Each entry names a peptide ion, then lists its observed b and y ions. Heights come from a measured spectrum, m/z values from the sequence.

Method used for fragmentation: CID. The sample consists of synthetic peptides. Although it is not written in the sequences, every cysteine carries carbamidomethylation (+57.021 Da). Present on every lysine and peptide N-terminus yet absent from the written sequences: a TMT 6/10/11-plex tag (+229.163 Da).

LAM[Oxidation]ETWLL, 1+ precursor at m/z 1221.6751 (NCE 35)
BEGIN PEAKS
414.291(60) b2,
561.327(30) b3,
690.369(110) b4,
791.417(210) b5,
879.428(10) y7,
977.496(590) b6,
1090.580(1000) b7
END PEAKS

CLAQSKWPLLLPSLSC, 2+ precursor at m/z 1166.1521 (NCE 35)
BEGIN PEAKS
503.285(67) b2,
563.249(633) y5,
574.322(200) b3,
676.333(167) y6,
702.381(333) b4,
715.405(100) b8 2+,
771.947(467) b9 2+,
789.413(167) b5,
815.465(333) y12 2+,
828.489(1000) b10 2+,
879.495(167) y13 2+,
885.031(1000) b11 2+,
902.502(67) y8,
915.013(67) y14 2+,
933.557(67) b12 2+,
971.555(100) y15 2+,
977.073(233) b13 2+,
999.554(300) y9,
1033.615(100) b14 2+,
1077.131(267) b15 2+,
1146.671(167) b6,
1332.750(333) b7,
1542.887(100) b9,
1629.924(67) y12,
1655.971(133) b10,
1769.055(233) b11
END PEAKS

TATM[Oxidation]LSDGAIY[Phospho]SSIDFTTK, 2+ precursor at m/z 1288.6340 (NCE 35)
BEGIN PEAKS
376.276(90) y1,
402.255(30) b2,
477.323(110) y2,
503.303(70) b3,
578.371(90) y3,
650.338(60) b4,
725.440(530) y4,
742.368(20) y10 2+,
763.422(90) b5,
777.886(20) y11 2+,
806.397(20) y12 2+,
840.466(240) y5,
850.454(90) b6,
863.911(50) y13 2+,
907.427(40) y14 2+,
953.551(60) y6,
965.481(800) b7,
1022.503(80) b8,
1037.486(80) y16 2+,
1040.583(140) y7,
1088.010(20) y17 2+,
1093.540(160) b9,
1123.529(60) y18 2+,
1127.615(170) y8,
1206.624(160) b10,
1370.644(250) y9,
1449.653(90) b11,
1483.728(110) y10,
1536.685(30) b12,
1554.765(80) y11,
1611.787(1000) y12,
1726.814(100) y13,
1736.802(40) b14,
1813.846(60) y14,
1851.828(240) b15,
1926.930(40) y15,
1998.897(40) b16
END PEAKS

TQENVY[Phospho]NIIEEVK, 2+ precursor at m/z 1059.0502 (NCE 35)
BEGIN PEAKS
331.218(110) b1,
376.276(1000) y1,
459.276(280) b2,
475.344(500) y2,
537.324(30) y7 2+,
588.319(520) b3,
604.387(550) y3,
658.839(80) y8 2+,
702.362(520) b4,
708.373(10) y9 2+,
733.429(790) y4,
765.394(90) y10 2+,
801.430(620) b5,
829.916(150) y11 2+,
846.513(620) y5,
893.945(80) y12 2+,
959.597(540) y6,
1044.460(340) b6,
1073.640(270) y7,
1158.503(340) b7,
1271.587(590) b8,
1316.670(470) y8,
1384.671(480) b9,
1415.739(420) y9,
1513.714(540) b10,
1529.781(540) y10,
1642.756(460) b11,
1658.824(50) y11,
1741.825(520) b12
END PEAKS

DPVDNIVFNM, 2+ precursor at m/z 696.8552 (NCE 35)
BEGIN PEAKS
264.101(139) y2,
345.197(46) b1,
411.170(308) y3,
442.250(415) b2,
510.238(200) y4,
541.318(108) b3,
623.322(415) y5,
656.345(77) b4,
737.365(15) y6,
770.388(108) b5,
852.392(46) y7,
883.472(739) b6,
982.541(1000) b7,
1048.513(31) y9,
1129.609(400) b8
END PEAKS

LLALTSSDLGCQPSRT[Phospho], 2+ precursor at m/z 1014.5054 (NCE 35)
BEGIN PEAKS
343.254(260) b1,
356.133(20) y2,
443.165(50) y3,
456.338(460) b2,
499.710(40) y8 2+,
527.375(510) b3,
540.218(170) y4,
557.223(40) y9 2+,
600.739(20) y10 2+,
640.460(470) b4,
644.255(10) y11 2+,
668.276(40) y5,
694.779(20) y12 2+,
741.507(370) b5,
751.321(100) y13 2+,
786.840(40) y14 2+,
828.307(180) y6,
843.382(300) y15 2+,
885.328(830) y7,
914.993(770) b15 2+,
915.571(730) b7,
998.413(340) y8,
1030.598(1000) b8,
1113.439(120) y9,
1143.682(240) b9,
1200.704(180) b10,
1287.504(120) y11,
1360.734(150) b11,
1388.551(160) y12,
1488.793(320) b12,
1501.635(80) y13,
1572.672(90) y14,
1585.846(10) b13,
1672.878(30) b14,
1685.756(80) y15
END PEAKS